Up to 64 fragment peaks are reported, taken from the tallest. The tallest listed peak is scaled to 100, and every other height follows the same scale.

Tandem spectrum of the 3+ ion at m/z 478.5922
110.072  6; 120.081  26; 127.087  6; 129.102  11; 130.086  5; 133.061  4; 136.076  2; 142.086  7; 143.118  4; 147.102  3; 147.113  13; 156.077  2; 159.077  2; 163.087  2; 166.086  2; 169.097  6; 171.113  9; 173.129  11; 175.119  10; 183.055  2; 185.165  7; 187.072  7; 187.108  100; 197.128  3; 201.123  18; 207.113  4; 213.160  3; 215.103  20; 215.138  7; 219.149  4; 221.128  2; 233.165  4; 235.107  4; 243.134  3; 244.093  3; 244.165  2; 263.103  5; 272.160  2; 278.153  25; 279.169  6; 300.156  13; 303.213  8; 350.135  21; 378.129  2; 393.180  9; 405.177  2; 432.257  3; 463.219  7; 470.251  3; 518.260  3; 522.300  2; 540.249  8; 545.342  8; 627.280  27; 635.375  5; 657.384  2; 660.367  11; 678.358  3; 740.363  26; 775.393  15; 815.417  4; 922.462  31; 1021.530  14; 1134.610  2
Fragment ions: y7 at 922.462, Imm-F at 120.081, y6 at 775.393, y8 at 1021.530, b3 at 300.156, y5 at 660.367, y1 at 175.119, b2 at 171.113, y2 at 303.213, y4 at 545.342, a2 at 143.118, y3 at 432.257, a3 at 272.160, int. FDD at 378.129, y9 at 1134.610
Candidates, best first: {"LGEIVFDDIEKR": "99%"}
Modified residues: none; Molecular formula: C64H104N16O21; Neutral mass: 1432.755 Da; Order not fixed by the main ion series: L1-G2

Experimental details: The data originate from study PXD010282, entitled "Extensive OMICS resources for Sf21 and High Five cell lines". The study covers Spodoptera frugiperda and Trichoplusia ni. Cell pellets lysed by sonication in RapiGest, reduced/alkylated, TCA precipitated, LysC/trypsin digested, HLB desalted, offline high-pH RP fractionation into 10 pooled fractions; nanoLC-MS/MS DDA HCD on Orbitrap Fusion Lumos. Experimental condition: strain: Sf21; material: cells; extract: tryptic peptides, high pH reversed-phase prefractionated; method: MaxQuant Andromeda peak list, HCD FTMS. The digestion used trypsin. Fragments with a clear isotope pattern were recalculated as singly charged ions.